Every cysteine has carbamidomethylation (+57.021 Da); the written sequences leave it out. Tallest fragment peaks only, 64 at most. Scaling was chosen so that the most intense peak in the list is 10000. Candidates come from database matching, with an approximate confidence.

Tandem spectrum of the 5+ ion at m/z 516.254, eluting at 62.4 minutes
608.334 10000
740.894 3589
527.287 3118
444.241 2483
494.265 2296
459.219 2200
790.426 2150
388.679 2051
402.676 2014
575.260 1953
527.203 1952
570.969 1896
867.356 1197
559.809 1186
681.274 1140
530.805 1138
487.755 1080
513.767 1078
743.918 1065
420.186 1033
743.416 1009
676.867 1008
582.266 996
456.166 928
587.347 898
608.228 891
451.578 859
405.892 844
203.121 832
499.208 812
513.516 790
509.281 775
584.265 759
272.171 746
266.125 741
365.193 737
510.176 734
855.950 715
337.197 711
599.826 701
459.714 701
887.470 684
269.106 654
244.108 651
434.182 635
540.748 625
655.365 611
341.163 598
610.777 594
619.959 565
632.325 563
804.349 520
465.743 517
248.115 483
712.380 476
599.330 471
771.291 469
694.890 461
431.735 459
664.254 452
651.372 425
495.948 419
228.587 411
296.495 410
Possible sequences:
  CGTHAPGWMVGAHPTVAQGMVT(+27.99)RK	25%
  CGTHAPGWMVGAHPT(+27.99)VAQGMVTRK	5%
  CGTHAPGWMVGAHPTVAQGMVTRK(+27.99)	5%
Positional isomers that this scan does not fully resolve.
Interpreted peaks, taking the likeliest candidate: b4²⁺ = 228.587, internal GW = 244.108, internal GAH = 266.125, internal PGW = 341.163, internal VGAH = 365.193, y11³⁺ = 405.892, b8²⁺ = 434.182, y12³⁺ = 451.578, b4 = 456.166, y14³⁺ = 494.265, a5 = 499.208, y9²⁺ = 509.281, b5 = 527.203, y15³⁺ = 527.287, y10²⁺ = 559.809, y16³⁺ = 570.969, y11-H2O²⁺ = 599.330, y11-NH3²⁺ = 599.826, y11²⁺ = 608.334, y12²⁺ = 676.867, b7 = 681.274, y13²⁺ = 712.380, y14²⁺ = 740.894, y15²⁺ = 790.426, y16²⁺ = 855.950, b8 = 867.356

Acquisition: The biological source of the sample is Nematostella vectensis. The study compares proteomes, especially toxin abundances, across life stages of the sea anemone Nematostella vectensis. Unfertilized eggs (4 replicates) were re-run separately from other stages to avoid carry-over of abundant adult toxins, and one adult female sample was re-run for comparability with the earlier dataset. enzyme=trypsin. Instrument: Q Exactive (fragmentation by HCD).